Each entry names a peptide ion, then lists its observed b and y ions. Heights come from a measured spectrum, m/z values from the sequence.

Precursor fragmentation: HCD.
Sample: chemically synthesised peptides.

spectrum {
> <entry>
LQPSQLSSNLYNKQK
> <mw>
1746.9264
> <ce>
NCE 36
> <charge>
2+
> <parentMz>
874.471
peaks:
147.113 14 [y1]
242.150 100 [b2]
275.171 29 [y2]
403.266 40 [y3]
426.235 36 [b4]
517.309 42 [y4]
680.373 43 [y5]
705.373 8 [y12++]
753.899 30 [y13++]
754.409 30 [b7]
793.457 24 [y6]
907.500 21 [y7]
994.532 33 [y8]
1081.564 94 [y9]
1194.648 32 [y10]
1322.706 8 [y11]
1409.738 16 [y12]
1506.791 36 [y13]
}

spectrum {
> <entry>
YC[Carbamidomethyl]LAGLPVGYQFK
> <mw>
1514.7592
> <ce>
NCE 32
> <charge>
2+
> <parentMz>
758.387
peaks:
147.113 3 [y1]
294.181 8 [y2]
324.101 74 [b2]
419.727 2 [y7++]
422.240 13 [y3]
437.185 20 [b3]
508.222 3 [b4]
565.244 5 [b5]
585.303 7 [y4]
642.325 24 [y5]
678.328 2 [b6]
741.393 4 [y6]
838.446 100 [y7]
951.530 8 [y8]
1008.551 28 [y9]
1079.588 26 [y10]
1192.672 20 [y11]
}

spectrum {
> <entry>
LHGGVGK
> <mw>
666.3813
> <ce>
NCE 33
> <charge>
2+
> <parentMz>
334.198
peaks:
147.113 43 [y1]
204.134 71 [y2]
251.150 56 [b2]
277.656 100 [y6++]
303.203 10 [y3]
308.172 7 [b3]
360.224 12 [y4]
365.193 8 [b4]
417.246 74 [y5]
464.262 2 [b5]
521.283 2 [b6]
554.305 18 [y6]
}

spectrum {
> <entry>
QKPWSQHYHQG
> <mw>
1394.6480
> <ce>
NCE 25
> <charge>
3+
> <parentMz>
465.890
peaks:
204.098 9 [y2]
321.143 2 [y5++]
341.157 3 [y3]
428.688 4 [y7++]
504.220 7 [y4]
521.728 6 [y8++]
570.255 100 [y9++]
596.786 2 [b9++]
634.302 2 [y10++]
641.279 7 [y5]
769.338 2 [y6]
856.370 7 [y7]
1042.449 2 [y8]
}

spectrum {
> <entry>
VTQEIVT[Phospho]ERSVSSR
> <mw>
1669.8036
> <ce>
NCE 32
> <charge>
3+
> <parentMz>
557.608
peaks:
175.119 42 [y1]
201.123 100 [b2]
346.196 33 [y6++]
410.717 91 [y7++]
458.225 19 [b4]
535.283 31 [y5]
607.300 55 [y10++]
671.822 58 [y11++]
735.851 15 [y12++]
}

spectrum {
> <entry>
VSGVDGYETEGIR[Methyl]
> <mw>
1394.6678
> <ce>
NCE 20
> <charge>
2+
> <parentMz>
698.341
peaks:
187.108 12 [b2]
189.135 13 [y1]
244.129 14 [b3]
302.219 2 [y2]
343.198 41 [b4]
359.240 12 [y3]
458.225 36 [b5]
488.283 9 [y4]
515.246 5 [b6]
527.246 5 [y9++]
576.780 7 [y10++]
589.330 25 [y5]
605.291 48 [y11++]
648.807 45 [y12++]
678.309 16 [b7]
718.373 46 [y6]
807.352 10 [b8]
881.436 18 [y7]
908.400 3 [b9]
938.458 55 [y8]
1037.442 5 [b10]
1053.485 100 [y9]
1094.464 2 [b11]
1152.553 5 [y10]
1207.548 6 [b12]
1209.575 14 [y11]
1296.607 4 [y12]
}

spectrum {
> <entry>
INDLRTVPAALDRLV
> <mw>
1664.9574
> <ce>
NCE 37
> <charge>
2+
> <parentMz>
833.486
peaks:
228.134 3 [b2]
231.170 4 [y2]
343.161 16 [b3]
387.271 29 [y3]
427.758 2 [y8++]
455.261 2 [b8++]
456.245 2 [b4]
490.780 2 [b9++]
502.298 2 [y4]
526.298 1 [b10++]
605.867 4 [y11++]
612.346 5 [b5]
615.382 2 [y5]
662.409 100 [y12++]
686.420 3 [y6]
713.394 3 [b6]
718.404 15 [b13++]
719.922 3 [y13++]
757.457 2 [y7]
774.946 4 [b14++]
776.944 2 [y14++]
812.462 11 [b7]
854.509 38 [y8]
953.578 8 [y9]
980.552 5 [b9]
1051.589 10 [b10]
1054.625 16 [y10]
1164.674 3 [b11]
1279.700 14 [b12]
}

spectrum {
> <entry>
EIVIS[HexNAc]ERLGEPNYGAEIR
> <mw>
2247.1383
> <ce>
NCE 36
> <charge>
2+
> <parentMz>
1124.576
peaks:
175.119 54 [y1]
243.134 33 [b2]
288.203 92 [y2]
342.202 23 [b3]
545.304 8 [y5]
687.860 41 [y12++]
708.367 10 [y6]
752.381 9 [y13++]
822.410 2 [y7]
919.463 100 [y8]
953.979 2 [y15++]
1003.513 3 [y16++]
1030.542 3 [b7]
1048.506 6 [y9]
1060.055 22 [y17++]
1105.527 32 [y10]
1218.611 26 [y11]
1329.690 25 [b10]
1540.785 3 [b12]
1960.950 7 [b16]
}

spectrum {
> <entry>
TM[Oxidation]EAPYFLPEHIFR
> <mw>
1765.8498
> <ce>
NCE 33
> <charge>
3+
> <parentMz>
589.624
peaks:
175.119 5 [y1]
249.090 20 [b2]
286.669 7 [y4++]
322.187 5 [y2]
378.133 15 [b3]
399.716 30 [y6++]
435.271 6 [y3]
449.170 13 [b4]
456.259 5 [y7++]
529.793 2 [y8++]
546.223 2 [b5]
572.330 17 [y4]
611.324 2 [y9++]
659.851 19 [y10++]
695.369 4 [y11++]
701.373 8 [y5]
709.286 9 [b6]
759.891 1 [y12++]
798.426 100 [y6]
856.355 7 [b7]
911.510 16 [y7]
1058.578 15 [y8]
1221.641 5 [y9]
1318.694 3 [y10]
}

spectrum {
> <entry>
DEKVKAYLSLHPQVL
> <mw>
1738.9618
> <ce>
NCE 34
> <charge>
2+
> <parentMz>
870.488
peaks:
132.102 13 [y1]
245.077 29 [b2]
373.172 34 [b3]
456.282 95 [y4]
472.240 100 [b4]
593.341 13 [y5]
642.851 17 [b11++]
671.372 29 [b6]
755.407 20 [b13++]
793.457 14 [y7]
834.436 21 [b7]
906.541 19 [y8]
947.520 19 [b8]
1069.604 18 [y9]
1140.641 30 [y10]
1147.636 26 [b10]
1268.736 29 [y11]
1284.695 36 [b11]
1367.805 12 [y12]
}

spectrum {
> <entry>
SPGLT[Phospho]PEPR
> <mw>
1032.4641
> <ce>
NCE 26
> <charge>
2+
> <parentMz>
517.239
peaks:
175.119 9 [y1]
185.092 22 [b2]
242.114 24 [b3]
272.172 79 [y2]
355.198 16 [b4]
425.197 7 [y7++]
473.723 98 [y8++]
498.267 100 [y4]
536.212 9 [b5]
679.281 16 [y5]
762.307 18 [b7]
792.365 6 [y6]
849.387 41 [y7]
}